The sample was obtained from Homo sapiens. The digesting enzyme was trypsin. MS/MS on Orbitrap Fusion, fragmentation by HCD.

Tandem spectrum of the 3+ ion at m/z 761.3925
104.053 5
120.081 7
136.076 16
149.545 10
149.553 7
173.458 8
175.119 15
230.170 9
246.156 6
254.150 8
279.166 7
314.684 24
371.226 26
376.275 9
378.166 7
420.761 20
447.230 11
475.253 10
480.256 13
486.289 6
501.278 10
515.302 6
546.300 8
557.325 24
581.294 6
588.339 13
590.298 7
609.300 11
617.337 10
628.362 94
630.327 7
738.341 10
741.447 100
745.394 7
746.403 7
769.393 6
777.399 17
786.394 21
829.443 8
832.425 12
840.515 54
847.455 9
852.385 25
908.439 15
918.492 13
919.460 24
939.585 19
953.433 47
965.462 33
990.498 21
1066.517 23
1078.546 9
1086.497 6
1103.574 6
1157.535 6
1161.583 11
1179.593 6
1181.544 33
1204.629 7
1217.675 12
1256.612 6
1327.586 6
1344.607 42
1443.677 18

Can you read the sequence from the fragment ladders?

Neutral mass 2281.156 Da (precursor m/z 761.3925, 3+).

The y series is read from the C-terminus and starts from water plus a proton (19.018):
y1 175.119: +156.101 = R
y2 246.156: +71.037 = A
y4 447.230: +201.074 = maybe N + S; order not shown
y5 546.300: +99.070 = V
y6 617.337: +71.037 = A
y7 745.394: +128.057 = Q
y8 832.425: +87.031 = S
y9 919.460: +87.035 = S
y10 990.498: +71.038 = A
y11 1103.574: +113.076 = L/I
y12 1204.629: +101.055 = T
Gap between the last y ion and the whole peptide (MH+): 1077.53 = residues left unassigned

The b series goes from the N-terminus, and its starting value is a proton (1.007):
b? 515.302: +514.295 = maybe E + R, or V + W, after taking off the terminal +229.16; order not shown
b? 630.327: +115.025 = D
b? 777.399: +147.072 = F
b? 908.439: +131.040 = M
b? 965.462: +57.023 = G
b? 1078.546: +113.084 = L/I
b? 1179.593: +101.047 = T

Result: [514.295 Da]DFMGLTLASSQAV[201.074 Da]AR, incomplete where a mass is shown. L stands for leucine or isoleucine, which have the same mass.

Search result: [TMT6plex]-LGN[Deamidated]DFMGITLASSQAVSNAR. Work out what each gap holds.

514.295 = [TMT6plex]-LGN[Deamidated] (calculated 514.295)
201.074 = SN (calculated 201.075)
Whole peptide: calculated 2281.158 Da, measured 2281.156.

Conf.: fairly confident, 95%
Annotation:
| m/z | ion |
|---|---|
| 104.053 | imm M |
| 120.081 | imm F |
| 175.119 | y1 |
| 230.170 | whole tag |
| 246.156 | y2 |
| 447.230 | y4 |
| 515.302 | b3 |
| 546.300 | y5 |
| 617.337 | y6 |
| 630.327 | b4 |
| 745.394 | y7 |
| 777.399 | b5 |
| 832.425 | y8 |
| 908.439 | b6 |
| 919.460 | y9 |
| 965.462 | b7 |
| 990.498 | y10 |
| 1078.546 | b8 |
| 1103.574 | y11 |
| 1161.583 | b9-18 |
| 1179.593 | b9 |
| 1204.629 | y12 |